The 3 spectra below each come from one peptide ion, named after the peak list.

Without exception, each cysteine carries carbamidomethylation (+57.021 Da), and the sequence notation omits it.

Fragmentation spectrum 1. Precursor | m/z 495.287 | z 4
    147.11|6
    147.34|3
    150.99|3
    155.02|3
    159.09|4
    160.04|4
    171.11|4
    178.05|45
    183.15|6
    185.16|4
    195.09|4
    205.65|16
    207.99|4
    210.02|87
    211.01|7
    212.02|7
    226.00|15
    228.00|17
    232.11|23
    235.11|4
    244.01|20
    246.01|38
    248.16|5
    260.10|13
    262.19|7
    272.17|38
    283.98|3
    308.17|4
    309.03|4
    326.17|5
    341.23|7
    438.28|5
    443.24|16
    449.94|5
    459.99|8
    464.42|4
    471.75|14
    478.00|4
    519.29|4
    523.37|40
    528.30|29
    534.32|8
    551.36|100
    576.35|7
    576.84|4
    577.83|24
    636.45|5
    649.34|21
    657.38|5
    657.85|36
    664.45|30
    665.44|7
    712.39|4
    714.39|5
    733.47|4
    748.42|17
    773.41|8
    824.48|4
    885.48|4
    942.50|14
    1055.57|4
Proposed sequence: LRAPIICVLGHVDTGKTK - 99%
Fragment matches:
147.11  y1+
248.16  y2+
534.32  y5+
649.34  y6+
748.42  y7+
885.48  y8+
443.24  y8++
942.50  y9+
471.75  y9++
1055.57  y10+
528.30  y10++
577.83  y11++
657.85  y12++
714.39  y13++
341.23  b3+
438.28  b4+
551.36  b5+
664.45  b6+
824.48  b7+
519.29  y10-H2O++
523.37  a5+
636.45  a6+
171.11  int LG
195.09  int GH
232.11  int CV-CO
260.10  int CV
308.17  int LGH
665.44  b6+ 13C

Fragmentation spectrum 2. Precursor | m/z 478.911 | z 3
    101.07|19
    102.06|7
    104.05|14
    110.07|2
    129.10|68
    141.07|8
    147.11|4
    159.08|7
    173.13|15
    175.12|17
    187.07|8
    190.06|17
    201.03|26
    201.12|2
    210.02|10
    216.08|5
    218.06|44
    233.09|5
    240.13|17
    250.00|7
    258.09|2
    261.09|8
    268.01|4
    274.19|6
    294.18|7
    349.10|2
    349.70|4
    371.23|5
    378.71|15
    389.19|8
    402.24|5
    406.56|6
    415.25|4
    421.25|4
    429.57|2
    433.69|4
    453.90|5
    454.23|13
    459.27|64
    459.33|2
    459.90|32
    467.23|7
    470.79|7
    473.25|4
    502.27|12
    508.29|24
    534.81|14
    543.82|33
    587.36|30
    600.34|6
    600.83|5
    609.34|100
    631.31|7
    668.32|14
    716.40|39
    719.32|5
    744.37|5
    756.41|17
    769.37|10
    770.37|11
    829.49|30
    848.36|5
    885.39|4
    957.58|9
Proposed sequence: GCMEKIEKGQVR - 99%
Fragment matches:
175.12  y1+
274.19  y2+
402.24  y3+
459.27  y4+
587.36  y5+
294.18  y5++
716.40  y6+
829.49  y7+
415.25  y7++
957.58  y8+
543.82  y9++
609.34  y10++
406.56  y10+++
459.90  y11+++
218.06  b2+
349.10  b3+
719.32  b6+
848.36  b7+
349.70  y6-H2O++
534.81  y9-H2O++
600.34  y10-H2O++
190.06  a2+
233.09  int ME-CO
261.09  int ME
371.23  int EKI
389.19  int MEK
502.27  int MEKI
101.07  immonium Q
102.06  immonium E
104.05  immonium M
600.83  y10-H2O++ 13C

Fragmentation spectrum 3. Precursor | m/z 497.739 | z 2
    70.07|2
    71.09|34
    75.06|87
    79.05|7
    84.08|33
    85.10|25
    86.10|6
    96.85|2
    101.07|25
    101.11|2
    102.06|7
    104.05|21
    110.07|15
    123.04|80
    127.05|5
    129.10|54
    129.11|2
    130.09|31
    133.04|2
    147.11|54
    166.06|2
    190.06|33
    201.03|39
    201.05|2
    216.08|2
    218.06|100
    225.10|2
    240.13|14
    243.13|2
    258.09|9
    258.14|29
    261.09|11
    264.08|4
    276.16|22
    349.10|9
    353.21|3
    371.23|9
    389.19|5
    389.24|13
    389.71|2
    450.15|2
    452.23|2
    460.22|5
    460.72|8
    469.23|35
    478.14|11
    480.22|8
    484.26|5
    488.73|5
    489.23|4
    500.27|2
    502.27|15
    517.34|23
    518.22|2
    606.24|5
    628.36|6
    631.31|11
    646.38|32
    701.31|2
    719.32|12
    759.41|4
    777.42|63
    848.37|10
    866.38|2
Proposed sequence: GCMEKIEK - 99%
Fragment matches:
147.11  y1+
276.16  y2+
389.24  y3+
517.34  y4+
646.38  y5+
777.42  y6+
469.23  y7++
218.06  b2+
349.10  b3+
478.14  b4+
606.24  b5+
719.32  b6+
848.37  b7+
129.10  y1-H2O+
130.09  y1-NH3+
258.14  y2-H2O+
371.23  y3-H2O+
628.36  y5-H2O+
759.41  y6-H2O+
460.22  y7-H2O++
460.72  y7-NH3++
701.31  b6-H2O+
190.06  a2+
450.15  a4+
488.73  precursor-H2O++
489.23  precursor-NH3++
243.13  int IE
261.09  int ME
389.19  int MEK
500.27  int EKIE
502.27  int MEKI
84.08  immonium K-NH3
86.10  immonium L/I
101.11  immonium K
102.06  immonium E
104.05  immonium M
133.04  immonium C(cam)

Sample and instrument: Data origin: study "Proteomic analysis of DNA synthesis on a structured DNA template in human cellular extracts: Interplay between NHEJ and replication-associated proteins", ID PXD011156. The sample analysed here came from Homo sapiens. The study asks which proteins from human cell-free extracts bind a structured single-stranded DNA template containing hairpins during primer extension, and how they affect DNA synthesis. Proteins bound to the template were analysed by proteomics, including conditions with DNA-PKcs inhibition and with double-stranded oligos that sequester the DNA-PK complex. DNA template-bound proteins from human cell extracts precipitated in methanol/ammonium acetate, reduced, alkylated, trypsin-digested; nanoLC-MS/MS on EASY-nLC 1000 with Q Exactive Plus.